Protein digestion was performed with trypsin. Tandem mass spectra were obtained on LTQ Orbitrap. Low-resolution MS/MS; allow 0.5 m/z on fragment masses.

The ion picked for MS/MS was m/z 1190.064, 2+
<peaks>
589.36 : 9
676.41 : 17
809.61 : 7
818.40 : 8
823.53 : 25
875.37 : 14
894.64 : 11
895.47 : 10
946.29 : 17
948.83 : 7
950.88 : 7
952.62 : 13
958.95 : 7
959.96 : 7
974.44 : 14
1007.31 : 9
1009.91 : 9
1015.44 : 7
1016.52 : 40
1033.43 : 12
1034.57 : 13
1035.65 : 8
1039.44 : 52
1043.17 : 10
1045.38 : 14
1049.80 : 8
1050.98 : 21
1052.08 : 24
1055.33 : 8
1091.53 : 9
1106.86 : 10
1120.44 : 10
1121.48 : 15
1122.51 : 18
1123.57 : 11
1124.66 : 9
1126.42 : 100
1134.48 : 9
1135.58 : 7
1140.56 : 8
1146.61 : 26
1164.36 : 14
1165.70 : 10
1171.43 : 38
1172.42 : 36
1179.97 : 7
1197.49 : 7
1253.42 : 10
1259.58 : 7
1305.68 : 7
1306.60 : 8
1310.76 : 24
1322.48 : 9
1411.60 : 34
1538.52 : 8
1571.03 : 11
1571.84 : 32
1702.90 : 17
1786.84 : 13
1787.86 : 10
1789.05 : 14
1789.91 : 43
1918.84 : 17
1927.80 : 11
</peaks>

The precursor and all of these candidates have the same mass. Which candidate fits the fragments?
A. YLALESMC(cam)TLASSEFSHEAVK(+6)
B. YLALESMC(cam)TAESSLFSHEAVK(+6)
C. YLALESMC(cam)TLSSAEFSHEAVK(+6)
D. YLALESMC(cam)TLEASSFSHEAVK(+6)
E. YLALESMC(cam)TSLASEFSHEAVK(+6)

The peptide is YLALESMC(cam)TLASSEFSHEAVK(+6) (A).

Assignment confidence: very strong
Fragment annotation:
- y(5), 589.36
- y(6), 676.41
- y(7), 823.53
- y(8), 952.62
- y(17)^2, 959.96
- y(18)^2, 1016.52
- y(9), 1039.44
- y(19)-H2O^2, 1043.17
- y(19)^2, 1052.08
- y(12), 1310.76
- y(13), 1411.60
- y(14), 1571.84
- y(15), 1702.90
- y(16), 1789.91
- y(17), 1918.84
- b(17), 1927.80